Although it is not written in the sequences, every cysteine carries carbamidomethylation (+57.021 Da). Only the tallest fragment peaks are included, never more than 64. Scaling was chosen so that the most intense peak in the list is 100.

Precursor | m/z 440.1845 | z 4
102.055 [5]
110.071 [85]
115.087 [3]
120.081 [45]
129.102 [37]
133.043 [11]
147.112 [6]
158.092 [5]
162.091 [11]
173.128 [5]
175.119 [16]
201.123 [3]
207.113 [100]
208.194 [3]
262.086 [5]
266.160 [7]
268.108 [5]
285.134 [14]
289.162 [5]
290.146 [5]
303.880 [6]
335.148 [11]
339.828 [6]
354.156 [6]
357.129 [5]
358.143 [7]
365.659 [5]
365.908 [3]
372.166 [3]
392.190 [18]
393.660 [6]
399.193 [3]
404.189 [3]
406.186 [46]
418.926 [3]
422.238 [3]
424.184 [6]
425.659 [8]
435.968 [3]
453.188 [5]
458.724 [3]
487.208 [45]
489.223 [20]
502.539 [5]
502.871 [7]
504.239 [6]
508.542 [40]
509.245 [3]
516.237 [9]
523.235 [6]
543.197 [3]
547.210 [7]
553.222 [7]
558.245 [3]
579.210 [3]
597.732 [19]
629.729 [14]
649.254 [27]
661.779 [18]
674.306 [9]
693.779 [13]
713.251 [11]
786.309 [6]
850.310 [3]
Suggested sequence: SFHKTCFHCM(ox)ACR
Confidence in the match: very strong
Modifications: oxidation on M10
Monoisotopic mass: 1756.7055 Da
Mass error: +2.0 ppm
Backbone bonds with an ion: 10 of 12
Species: Homo sapiens
Matched peaks: 110.071 imm H, 120.081 imm F, 133.043 imm C(cam), 158.092 y1-NH3, 175.119 y1, 207.113 a2, 262.086 internal-TC, 266.160 internal-HK, 285.134 internal-FH, 335.148 y2, 354.156 b3-H2O, 357.129 y5(2+), 372.166 b3, 393.660 y6-CH4SO(2+), 406.186 y3, 424.184 prec-CH4SO(4+), 425.659 y6(2+), 489.223 y4-CH4SO, 508.542 y11(3+), 523.235 b8(2+), 547.210 y8-CH4SO(2+), 553.222 y4, 579.210 y8(2+), 597.732 y9-CH4SO(2+), 629.729 y9(2+), 649.254 y5-CH4SO, 661.779 y10-CH4SO(2+), 693.779 y10(2+), 713.251 y5, 786.309 y6-CH4SO, 850.310 y6

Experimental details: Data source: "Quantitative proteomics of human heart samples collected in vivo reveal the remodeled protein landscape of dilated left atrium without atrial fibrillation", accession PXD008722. Sample: Homo sapiens. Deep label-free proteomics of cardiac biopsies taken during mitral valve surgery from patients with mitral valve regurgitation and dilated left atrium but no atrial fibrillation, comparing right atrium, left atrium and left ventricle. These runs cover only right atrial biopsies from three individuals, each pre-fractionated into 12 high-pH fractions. Sample details: material: right atrium biopsy; clinical group: mitral valve regurgitation; fraction: 5. Cleavage enzyme: trypsin. These are HCD spectra acquired on Q Exactive.